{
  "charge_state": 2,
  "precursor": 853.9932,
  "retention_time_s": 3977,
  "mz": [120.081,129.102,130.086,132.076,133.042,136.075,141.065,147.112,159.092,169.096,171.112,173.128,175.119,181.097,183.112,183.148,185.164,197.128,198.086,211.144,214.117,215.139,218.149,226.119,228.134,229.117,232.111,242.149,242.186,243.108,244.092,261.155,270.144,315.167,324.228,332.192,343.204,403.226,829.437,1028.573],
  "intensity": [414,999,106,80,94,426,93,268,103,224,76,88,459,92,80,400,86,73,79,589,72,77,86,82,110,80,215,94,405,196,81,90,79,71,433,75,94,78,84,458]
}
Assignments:
147.11 → y1
218.15 → y2
332.19 → y3
403.23 → y4
1028.57 → y10
211.14 → b2
324.23 → b3
129.10 → y1-H2O
130.09 → y1-NH3
315.17 → y3-NH3
183.15 → a2
Candidate: LPILNQPSTQIVANAK
Assignment confidence: 90%
PTMs: none
Formula: C76H131N21O23
Monoisotopic mass: 1705.9727 Da
Matched intensity: 46%
Bonds covered: 7 of 15
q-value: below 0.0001
Protein: Perilipin-2 (PLIN2, Q99541)
Position in protein: 94-109
Organism: Homo sapiens
Residues the ladder does not order: L1-P2, L4-Q6, P7-V12

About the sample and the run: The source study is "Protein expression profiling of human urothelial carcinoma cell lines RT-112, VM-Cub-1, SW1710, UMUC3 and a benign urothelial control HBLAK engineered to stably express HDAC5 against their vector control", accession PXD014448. The sample originates from Homo sapiens. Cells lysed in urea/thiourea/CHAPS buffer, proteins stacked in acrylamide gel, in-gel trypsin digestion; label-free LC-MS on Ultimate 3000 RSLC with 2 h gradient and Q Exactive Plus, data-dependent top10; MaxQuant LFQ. Digestion enzyme: trypsin. Fragmentation type: HCD.